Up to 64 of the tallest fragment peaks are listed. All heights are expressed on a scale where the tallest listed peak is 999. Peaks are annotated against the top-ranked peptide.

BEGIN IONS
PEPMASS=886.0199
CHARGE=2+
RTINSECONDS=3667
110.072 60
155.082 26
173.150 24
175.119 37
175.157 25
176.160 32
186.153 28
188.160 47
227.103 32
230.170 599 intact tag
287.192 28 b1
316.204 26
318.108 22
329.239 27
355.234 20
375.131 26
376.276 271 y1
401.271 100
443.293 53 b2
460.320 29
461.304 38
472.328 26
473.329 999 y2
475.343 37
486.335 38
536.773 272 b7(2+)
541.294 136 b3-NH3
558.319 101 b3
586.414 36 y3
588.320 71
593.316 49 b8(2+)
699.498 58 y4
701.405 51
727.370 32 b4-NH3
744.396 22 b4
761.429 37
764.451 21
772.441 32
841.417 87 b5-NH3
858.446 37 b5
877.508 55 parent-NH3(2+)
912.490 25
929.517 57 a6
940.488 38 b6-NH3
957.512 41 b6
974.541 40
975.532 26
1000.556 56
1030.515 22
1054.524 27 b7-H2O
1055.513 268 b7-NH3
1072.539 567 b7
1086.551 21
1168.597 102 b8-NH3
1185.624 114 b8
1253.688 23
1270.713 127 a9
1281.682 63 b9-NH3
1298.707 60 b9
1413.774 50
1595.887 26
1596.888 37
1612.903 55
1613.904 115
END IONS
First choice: [TMT6plex]-GRDWNVDLIPK[TMT6plex] 99%
Modified residues: a TMT 6/10/11-plex tag on the N-terminus and a TMT 6/10/11-plex tag on K11
Bond coverage: 10 of 10

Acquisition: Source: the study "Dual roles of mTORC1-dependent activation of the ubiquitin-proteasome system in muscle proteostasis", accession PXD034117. The analysed material came from Mus musculus. Gastrocnemius or tibialis anterior lysed in SDC, trypsin digested, TMT 10-plex labeled, high-pH fractionated into 12 fractions; nanoLC (EASY-nLC 1000, C18, 90 min gradient) on Q Exactive HF, HCD. Conditions of this sample: material: skeletal muscle. The sample was digested using trypsin. Tandem mass spectra were obtained on Q Exactive HF.